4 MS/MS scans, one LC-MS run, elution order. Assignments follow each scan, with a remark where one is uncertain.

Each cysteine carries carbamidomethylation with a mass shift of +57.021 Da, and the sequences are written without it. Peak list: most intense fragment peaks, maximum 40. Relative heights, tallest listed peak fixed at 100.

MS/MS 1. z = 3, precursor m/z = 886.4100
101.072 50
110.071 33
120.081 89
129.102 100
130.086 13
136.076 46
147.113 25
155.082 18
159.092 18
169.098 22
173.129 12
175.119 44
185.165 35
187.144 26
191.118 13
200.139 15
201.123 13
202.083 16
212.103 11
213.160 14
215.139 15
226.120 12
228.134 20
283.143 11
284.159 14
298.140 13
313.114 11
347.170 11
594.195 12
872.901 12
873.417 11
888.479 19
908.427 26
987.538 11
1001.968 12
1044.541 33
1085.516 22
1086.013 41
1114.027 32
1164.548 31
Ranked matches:
  SNQTGPAWAGSERDYTYEELLNR (confidence 0.90)
Chemical formula: C114H169N33O41 | Share of listed intensity explained: 36% | Protein: Eukaryotic translation initiation factor 2 subunit 2 (EIF2S2, P20042)
Explained peaks: y1 = 175.119, y15(2+) = 908.427, y18(2+) = 1085.516, y19(2+) = 1114.027, y20(2+) = 1164.548, b2 = 202.083, b3-NH3 = 313.114, internal GPA = 226.120, Q immonium = 101.072, Y immonium = 136.076, W immonium = 159.092, y18(2+) M+1 = 1086.013

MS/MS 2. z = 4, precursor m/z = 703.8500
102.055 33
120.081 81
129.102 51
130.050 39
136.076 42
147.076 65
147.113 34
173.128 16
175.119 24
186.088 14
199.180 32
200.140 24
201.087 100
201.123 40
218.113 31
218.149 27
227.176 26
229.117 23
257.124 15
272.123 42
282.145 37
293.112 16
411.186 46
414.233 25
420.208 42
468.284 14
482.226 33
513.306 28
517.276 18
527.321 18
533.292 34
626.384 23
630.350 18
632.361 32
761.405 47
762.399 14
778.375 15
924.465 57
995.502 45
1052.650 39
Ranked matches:
  EN[+0.9840]KEEAERKFKQVAEAYEVLSDAK (confidence 0.35)
  ENKEEAERKFKQ[+0.9840]VAEAYEVLSDAK (confidence 0.30)
  ENKEEAERKFKQVAEAYEVLSDAK at M+1 (confidence 0.25)
Protein: DnaJ homolog subfamily B member 6 (DNAJB6, O75190)
Explained peaks (top candidate): y1 = 147.113, y2 = 218.149, y4 = 420.208, y5 = 533.292, y6 = 632.361, y7 = 761.405, y8 = 924.465, y9 = 995.502, y1-H2O = 129.102, y2-H2O = 200.140, y2-NH3 = 201.123, a1 = 102.055, internal AEA = 272.123, F immonium = 120.081, Y immonium = 136.076

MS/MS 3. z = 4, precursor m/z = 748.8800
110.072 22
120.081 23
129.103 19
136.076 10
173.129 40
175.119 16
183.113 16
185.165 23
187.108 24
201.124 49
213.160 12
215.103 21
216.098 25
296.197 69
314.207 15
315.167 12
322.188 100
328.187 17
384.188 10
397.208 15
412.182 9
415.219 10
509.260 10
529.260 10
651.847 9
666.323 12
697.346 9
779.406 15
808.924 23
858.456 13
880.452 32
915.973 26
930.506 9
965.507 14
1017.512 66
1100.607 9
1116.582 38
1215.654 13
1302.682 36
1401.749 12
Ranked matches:
  EYEAQKLSLVDVSQVSVVHTLQTDFR at M+1 (confidence 0.50)
  EYEAQ[+0.9840]KLSLVDVSQVSVVHTLQTDFR (confidence 0.40)
Deamidation and a 13C precursor both add about 1 Da.
Protein: SPRY domain-containing protein 4 (SPRYD4, Q8WW59)
Explained peaks (top candidate): y1 = 175.119, y2 = 322.188, y5 = 666.323, y6 = 779.406, y7 = 880.452, y8 = 1017.512, y8(2+) = 509.260, y9 = 1116.582, y10 = 1215.654, y11 = 1302.682, y11(2+) = 651.847, y12 = 1401.749, y14(2+) = 808.924, y15(2+) = 858.456, y16(2+) = 915.973, y17(2+) = 965.507, internal LS-CO = 173.129, internal LS-H2O = 183.113, internal LV-CO = 185.165, internal VS = 187.108, internal LS = 201.124, internal LV = 213.160, internal VD = 215.103, internal SQ = 216.098, internal LSL-H2O = 296.197, internal LSL = 314.207, internal VSQ = 315.167, internal LVD = 328.187, internal SLVD = 415.219, H immonium = 110.072, F immonium = 120.081, Y immonium = 136.076

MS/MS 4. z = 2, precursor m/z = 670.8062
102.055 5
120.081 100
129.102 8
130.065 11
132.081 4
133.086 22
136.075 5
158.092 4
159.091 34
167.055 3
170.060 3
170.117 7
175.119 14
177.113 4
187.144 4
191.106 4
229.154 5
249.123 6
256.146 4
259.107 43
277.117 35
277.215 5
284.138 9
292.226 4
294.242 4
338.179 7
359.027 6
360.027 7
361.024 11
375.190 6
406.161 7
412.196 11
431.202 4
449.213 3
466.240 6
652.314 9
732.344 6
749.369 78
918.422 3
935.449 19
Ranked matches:
  [+42.0106]-SFEWPWQYR (confidence 0.99)
Chemical formula: C66H81N15O16 | Share of listed intensity explained: 78% | Protein: Vacuolar protein-sorting-associated protein 25 (VPS25, Q9BRG1)
Explained peaks: y1 = 175.119, y2 = 338.179, y3 = 466.240, y4 = 652.314, y5 = 749.369, y5(2+) = 375.190, y6 = 935.449, b2 = 277.117, b3 = 406.161, y1-NH3 = 158.092, y3-NH3 = 449.213, y5-NH3 = 732.344, y6-NH3 = 918.422, b2-H2O = 259.107, a1 = 102.055, a2 = 249.123, internal WP-CO = 256.146, internal WP = 284.138, internal PWQ = 412.196, F immonium = 120.081, Y immonium = 136.075, W immonium = 159.091

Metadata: Biological source: Homo sapiens. Conditions of this sample: material: peripheral blood mononuclear cells; treatment: untreated control; extract: cytoplasmic proteins; method: LC-MS/MS, Q Exactive. Acquired with HCD fragmentation.